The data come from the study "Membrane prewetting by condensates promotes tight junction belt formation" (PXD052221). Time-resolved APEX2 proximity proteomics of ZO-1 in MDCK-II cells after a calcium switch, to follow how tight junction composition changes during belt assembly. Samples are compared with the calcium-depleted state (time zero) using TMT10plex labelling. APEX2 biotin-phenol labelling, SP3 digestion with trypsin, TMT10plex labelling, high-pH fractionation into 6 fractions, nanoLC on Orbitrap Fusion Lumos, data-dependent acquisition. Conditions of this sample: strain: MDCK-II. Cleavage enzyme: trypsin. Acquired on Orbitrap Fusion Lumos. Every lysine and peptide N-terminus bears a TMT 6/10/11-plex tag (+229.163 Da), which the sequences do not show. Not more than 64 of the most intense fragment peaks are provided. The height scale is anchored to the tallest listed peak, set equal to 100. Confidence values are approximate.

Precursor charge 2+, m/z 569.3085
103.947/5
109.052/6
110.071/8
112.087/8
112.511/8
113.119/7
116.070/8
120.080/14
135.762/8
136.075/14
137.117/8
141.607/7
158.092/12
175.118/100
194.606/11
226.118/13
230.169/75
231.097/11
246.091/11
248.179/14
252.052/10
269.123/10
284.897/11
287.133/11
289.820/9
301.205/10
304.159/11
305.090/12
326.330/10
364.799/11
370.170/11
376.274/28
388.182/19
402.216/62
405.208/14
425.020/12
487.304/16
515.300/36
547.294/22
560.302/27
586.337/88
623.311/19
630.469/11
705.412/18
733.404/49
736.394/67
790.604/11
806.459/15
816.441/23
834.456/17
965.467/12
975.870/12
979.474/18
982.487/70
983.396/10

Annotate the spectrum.
175.118 y1 +R | 304.159 y2 +E | 405.208 y3 +T | 623.311 y5 +AF | 736.394 y6 +L | 402.216 b2 +GD | 515.300 b3 +L | 586.337 b4 +A | 733.404 b5 +F | 834.456 b6 +T | 158.092 y1-NH3 | 287.133 y2-NH3 | 388.182 y3-NH3 | 816.441 b6-H2O | 487.304 a3 | 705.412 a5 | 806.459 a6 | 560.302 p-H2O++ | 231.097 int(TE) | 112.087 Imm-R-NH3 | 120.080 Imm-F | 230.169 tag ion

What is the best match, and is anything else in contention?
{"GDLAFTER": "very high"}